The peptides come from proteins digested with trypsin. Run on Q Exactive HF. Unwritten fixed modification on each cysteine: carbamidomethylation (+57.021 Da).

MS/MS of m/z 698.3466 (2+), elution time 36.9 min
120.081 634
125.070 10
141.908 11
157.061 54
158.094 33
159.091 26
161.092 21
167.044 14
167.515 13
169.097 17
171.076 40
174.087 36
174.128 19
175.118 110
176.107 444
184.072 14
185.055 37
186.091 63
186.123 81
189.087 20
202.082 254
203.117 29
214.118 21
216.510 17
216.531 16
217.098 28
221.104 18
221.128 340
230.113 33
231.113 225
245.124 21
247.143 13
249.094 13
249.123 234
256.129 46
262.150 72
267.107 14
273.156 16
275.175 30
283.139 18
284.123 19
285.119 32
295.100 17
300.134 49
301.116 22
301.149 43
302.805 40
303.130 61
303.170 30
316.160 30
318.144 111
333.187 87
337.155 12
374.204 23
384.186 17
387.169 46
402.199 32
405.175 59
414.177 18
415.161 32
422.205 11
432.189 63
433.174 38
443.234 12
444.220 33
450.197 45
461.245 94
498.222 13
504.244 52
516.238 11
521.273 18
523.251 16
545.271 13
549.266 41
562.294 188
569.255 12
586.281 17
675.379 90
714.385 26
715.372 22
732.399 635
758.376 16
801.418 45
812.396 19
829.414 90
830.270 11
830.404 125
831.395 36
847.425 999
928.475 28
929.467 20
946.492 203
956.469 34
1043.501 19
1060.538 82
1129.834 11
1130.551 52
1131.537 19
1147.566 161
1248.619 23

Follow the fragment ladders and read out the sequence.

Converting the precursor at m/z 698.3466 (2+) to neutral mass gives 1394.679 Da.

y ions read from the C-terminal end; the starting point is water plus a proton (19.018):
y1 175.118: +156.100 = R
y2 262.150: +87.032 = S
y3 333.187: +71.037 = A
y4 461.245: +128.058 = Q
y5 562.294: +101.049 = T
y6 675.379: +113.085 = L/I
y7 732.399: +57.020 = G
y8 847.425: +115.026 = a gap consistent with D
y9 946.492: +99.067 = V
y10 1060.538: +114.046 = N
y11 1147.566: +87.028 = S
y12 1248.619: +101.053 = T
Spacing between the final y ion and MH+: 147.07 = F

Beginning at a proton (1.007), read the b ions from the N-terminus:
b2 249.123: +248.116 = a gap that could be F + T
b4 450.197: +201.074 = a gap that could be N + S
b5 549.266: +99.069 = V

Reading, N- to C-terminus: FTSNV[gap 115.026]GLTQASR (unresolved stretches are given as masses). Any L could be I.

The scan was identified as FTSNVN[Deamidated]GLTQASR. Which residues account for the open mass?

115.026 = N[Deamidated] (calculated 115.027)
Whole peptide: calculated 1394.679 Da, measured 1394.679.

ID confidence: firm
Fragment matches: {"175.118": "y1", "262.150": "y2", "333.187": "y3", "461.245": "y4", "562.294": "y5", "675.379": "y6", "732.399": "y7", "847.425": "y8", "946.492": "y9", "1060.538": "y10", "1147.566": "y11", "1248.619": "y12", "249.123": "b2", "450.197": "b4", "549.266": "b5", "158.094": "y1-NH3", "245.124": "y2-NH3", "316.160": "y3-NH3", "443.234": "y4-H2O", "444.220": "y4-NH3", "545.271": "y5-NH3", "714.385": "y7-H2O", "715.372": "y7-NH3", "829.414": "y8-H2O", "830.404": "y8-NH3", "928.475": "y9-H2O", "929.467": "y9-NH3", "1043.501": "y10-NH3", "1130.551": "y11-NH3", "231.113": "b2-H2O", "318.144": "b3-H2O", "432.189": "b4-H2O", "433.174": "b4-NH3", "221.128": "a2", "422.205": "a4", "521.273": "a5", "161.092": "int. TS-CO", "171.076": "int. TS-H2O", "174.087": "int. SN-CO", "184.072": "int. SN-H2O", "186.123": "int. NV-CO", "189.087": "int. TS", "202.082": "int. SN", "214.118": "int. NV", "230.113": "int. TQ", "283.139": "int. SNV-H2O", "285.119": "int. TSN-H2O", "301.149": "int. SNV", "303.130": "int. TSN", "402.199": "int. TSNV", "120.081": "imm(F)"}